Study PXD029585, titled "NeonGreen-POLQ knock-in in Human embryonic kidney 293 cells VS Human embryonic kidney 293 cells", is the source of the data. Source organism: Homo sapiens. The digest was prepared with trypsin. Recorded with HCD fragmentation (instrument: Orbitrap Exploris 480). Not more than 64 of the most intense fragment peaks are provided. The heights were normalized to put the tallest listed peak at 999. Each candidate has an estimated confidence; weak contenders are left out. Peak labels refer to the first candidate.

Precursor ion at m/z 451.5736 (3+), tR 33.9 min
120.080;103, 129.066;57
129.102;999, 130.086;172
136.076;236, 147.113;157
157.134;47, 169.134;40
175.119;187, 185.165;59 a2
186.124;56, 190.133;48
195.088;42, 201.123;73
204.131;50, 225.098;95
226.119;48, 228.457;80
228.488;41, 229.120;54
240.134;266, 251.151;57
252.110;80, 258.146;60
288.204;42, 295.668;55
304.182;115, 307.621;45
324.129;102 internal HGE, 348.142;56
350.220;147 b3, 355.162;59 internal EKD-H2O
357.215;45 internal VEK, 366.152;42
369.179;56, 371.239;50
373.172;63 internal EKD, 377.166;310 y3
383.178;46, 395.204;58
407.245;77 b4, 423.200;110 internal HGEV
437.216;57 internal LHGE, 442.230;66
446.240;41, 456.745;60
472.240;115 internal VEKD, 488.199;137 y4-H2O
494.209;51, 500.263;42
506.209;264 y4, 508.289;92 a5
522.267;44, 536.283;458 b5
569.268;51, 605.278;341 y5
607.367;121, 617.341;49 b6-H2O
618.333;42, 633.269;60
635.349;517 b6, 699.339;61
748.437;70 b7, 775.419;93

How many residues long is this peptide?
It has 12 residues.

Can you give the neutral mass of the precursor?
First m/z − 1.00728, then × 3: 1351.699 Da.

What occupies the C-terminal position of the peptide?
Aspartate (D).

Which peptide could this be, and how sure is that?
VLHGEVIVEKDD (near certain)

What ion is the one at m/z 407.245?
Assignment for m/z 407.245: b4, i.e. the first 4 residues (VLHG), charge 1+.

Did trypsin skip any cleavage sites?
Yes, 1; the enzyme did not cut after K10.

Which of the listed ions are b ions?
b3, b4, b5, b6 and b7.

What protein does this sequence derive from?
Very-long-chain (3R)-3-hydroxyacyl-CoA dehydratase 1 (HACD1, B0YJ81), residues 277 to 288.